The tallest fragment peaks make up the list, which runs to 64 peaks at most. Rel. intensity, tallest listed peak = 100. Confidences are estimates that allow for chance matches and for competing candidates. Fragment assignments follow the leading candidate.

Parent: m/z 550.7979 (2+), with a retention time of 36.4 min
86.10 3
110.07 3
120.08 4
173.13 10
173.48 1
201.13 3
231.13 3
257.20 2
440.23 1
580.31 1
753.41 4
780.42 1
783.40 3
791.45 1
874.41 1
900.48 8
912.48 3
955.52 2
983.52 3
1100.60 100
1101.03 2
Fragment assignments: 440.23 [y4]; 753.41 [y7 +GQK]; 900.48 [y8 +F]; 201.13 [b2 +SL]; 912.48 [b8]; 983.52 [b9 +A]; 780.42 [b7-H2O]; 173.13 [a2]; 955.52 [a9]; 1100.60 [prec]; 86.10 [imm L/I]; 110.07 [imm H]; 120.08 [imm F]
Matches:
1) SLFGQKHNAV, 99%
Molecular formula: C49H77N15O14 | Precursor error: +3.5 ppm | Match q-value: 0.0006 | Protein match: Aminoacyl tRNA synthase complex-interacting multifunctional protein 2 (AIMP2, Q13155) | Residues: 219-228 | Observed mass: 1099.581 Da | Residues the ladder does not order: S1-L2, G4-K6, H7-N8

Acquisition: The sample was taken from Homo sapiens. Sample details: run type: fraction series; strain: SK-N-MC expressing HLA-A*02:01; material: cells; health: Ewing sarcoma; treatment: untreated; extract: HLA class I peptides (bb7.2 immunoprecipitation); fraction: 7. Undigested sample; no protease applied. Source instrument: Orbitrap Fusion.